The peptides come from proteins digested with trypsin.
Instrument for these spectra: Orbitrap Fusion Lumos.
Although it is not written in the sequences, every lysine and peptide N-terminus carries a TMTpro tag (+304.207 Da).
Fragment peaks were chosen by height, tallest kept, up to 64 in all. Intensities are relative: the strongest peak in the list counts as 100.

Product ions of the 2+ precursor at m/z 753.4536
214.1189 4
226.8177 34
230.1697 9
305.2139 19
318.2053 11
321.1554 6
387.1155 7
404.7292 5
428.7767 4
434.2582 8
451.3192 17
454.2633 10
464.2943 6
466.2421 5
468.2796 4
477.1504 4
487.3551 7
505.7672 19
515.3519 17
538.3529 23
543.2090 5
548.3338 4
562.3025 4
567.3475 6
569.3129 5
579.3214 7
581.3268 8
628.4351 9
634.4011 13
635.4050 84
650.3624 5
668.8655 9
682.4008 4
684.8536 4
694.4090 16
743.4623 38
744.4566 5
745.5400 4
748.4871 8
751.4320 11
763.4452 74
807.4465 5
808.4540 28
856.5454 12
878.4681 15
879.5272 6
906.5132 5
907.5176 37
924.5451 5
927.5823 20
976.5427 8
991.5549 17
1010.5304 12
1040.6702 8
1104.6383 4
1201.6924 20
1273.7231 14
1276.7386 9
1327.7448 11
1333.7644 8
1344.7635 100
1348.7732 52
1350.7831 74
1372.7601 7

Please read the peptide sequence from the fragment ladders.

Precursor: m/z 753.4536; charge: 2+; neutral mass: 1504.893 Da.

In the y series, reading runs from the C-terminus and begins at water plus a proton (19.018):
y? 466.2421: +447.2243 = residues left unassigned
y? 579.3214: +113.0793 = L/I
y? 650.3624: +71.0410 = A
y? 763.4452: +113.0828 = L/I
y? 878.4681: +115.0229 = D
y? 991.5549: +113.0868 = L/I
y? 1104.6383: +113.0834 = L/I
Subtract the last y ion from the whole peptide (MH+): 401.26 = P with the terminal +304.21

Stepping through the b ions from the N-terminus, beginning from a proton (1.007):
b2 515.3519: +514.3446 = perhaps L/I + P, after taking off the terminal +304.21 (order unknown)
b3 628.4351: +113.0832 = L/I
b4 743.4623: +115.0272 = D
b5 856.5454: +113.0831 = L/I
b6 927.5823: +71.0369 = A
b7 1040.6702: +113.0879 = L/I
(MH+ - H2O) less the final b ion: 447.22 = residues left unassigned

Putting the steps together: PLLDLAL[447.2243 Da]. This is not a full sequence. Mass does not tell L from I, so L stands for either.

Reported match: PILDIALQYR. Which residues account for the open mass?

447.2243 = QYR (calculated 447.223)
The peptide's calculated mass is 1504.894 Da.

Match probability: 99%
Assigned peaks: 763.4452 y6; 743.4623 b4; 927.5823 b6; 305.2139 intact tag; 991.5549 y8; 515.3519 b2; 878.4681 y7; 856.5454 b5; 628.4351 b3; 1040.6702 b7; 579.3214 y4; 487.3551 a2; 321.1554 y2-NH3; 650.3624 y5; 466.2421 y3; 1104.6383 y9; 562.3025 y4-NH3